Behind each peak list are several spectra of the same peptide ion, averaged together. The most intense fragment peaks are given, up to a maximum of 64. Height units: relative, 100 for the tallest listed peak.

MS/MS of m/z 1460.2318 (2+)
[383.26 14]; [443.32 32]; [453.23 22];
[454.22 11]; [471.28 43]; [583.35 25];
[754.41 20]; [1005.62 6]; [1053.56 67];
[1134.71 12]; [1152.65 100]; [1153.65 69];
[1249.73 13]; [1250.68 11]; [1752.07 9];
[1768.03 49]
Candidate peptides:
#1 VFSHPDVAAEVPWYGIEQEYTLLQK, probability 0.60
Ion assignments: {"y14": 1768.03, "b4": 471.28, "b10": 1053.56, "b11": 1152.65, "b12": 1249.73, "y8-NH3": 1005.62, "b4-H2O": 453.23, "a4": 443.32, "a7": 754.41, "b11-H2O or y9-NH3": 1134.71, "b11 isotope": 1153.65, "b12 isotope": 1250.68}

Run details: In terms of species, the sample is from Zea mays. Peptide fragmentation: HCD. MS2 resolution: low (0.5 m/z tolerance).